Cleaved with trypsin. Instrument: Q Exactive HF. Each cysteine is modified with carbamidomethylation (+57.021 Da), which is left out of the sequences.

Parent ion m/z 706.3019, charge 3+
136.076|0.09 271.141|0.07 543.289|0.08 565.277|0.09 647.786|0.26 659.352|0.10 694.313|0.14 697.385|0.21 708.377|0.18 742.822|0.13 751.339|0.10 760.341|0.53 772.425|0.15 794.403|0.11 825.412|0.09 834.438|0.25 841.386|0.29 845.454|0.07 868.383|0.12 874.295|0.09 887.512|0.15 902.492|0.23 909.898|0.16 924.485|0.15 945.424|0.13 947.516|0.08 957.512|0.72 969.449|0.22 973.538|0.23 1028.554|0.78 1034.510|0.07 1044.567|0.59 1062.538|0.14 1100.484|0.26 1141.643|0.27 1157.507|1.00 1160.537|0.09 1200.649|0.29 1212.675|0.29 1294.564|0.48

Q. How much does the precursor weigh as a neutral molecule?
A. Using (m/z − 1.00728) × 3, the mass is 2115.884 Da.

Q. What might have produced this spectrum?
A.
  YAM(ox)TDPQHGMQFEEFNR: 0.99

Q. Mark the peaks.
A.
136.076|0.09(immonium Y) 271.141|0.07(none) 543.289|0.08(none) 565.277|0.09(y4) 647.786|0.26(y10++) 659.352|0.10(none) 694.313|0.14(y5) 697.385|0.21(none) 708.377|0.18(none) 742.822|0.13(none) 751.339|0.10(y12-H2O++) 760.341|0.53(y12++) 772.425|0.15(none) 794.403|0.11(none) 825.412|0.09(none) 834.438|0.25(none) 841.386|0.29(y6) 845.454|0.07(none) 868.383|0.12(y14++) 874.295|0.09(none) 887.512|0.15(none) 902.492|0.23(none) 909.898|0.16(none) 924.485|0.15(none) 945.424|0.13(none) 947.516|0.08(none) 957.512|0.72(none) 969.449|0.22(y7) 973.538|0.23(none) 1028.554|0.78(none) 1034.510|0.07(none) 1044.567|0.59(none) 1062.538|0.14(none) 1100.484|0.26(y8) 1141.643|0.27(none) 1157.507|1.00(y9) 1160.537|0.09(none) 1200.649|0.29(none) 1212.675|0.29(none) 1294.564|0.48(y10)

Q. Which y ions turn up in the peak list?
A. y4, y5, y6, y7, y8, y9, y10, y12 and y14.

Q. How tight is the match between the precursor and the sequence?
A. Expected m/z 706.2999; deviation +2.8 ppm.

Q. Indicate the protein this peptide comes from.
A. COPI associated protein, putative (BN1205_073890, B9PKM9, Toxoplasma gondii), residues 206 to 222.

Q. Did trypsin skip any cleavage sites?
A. No missed sites.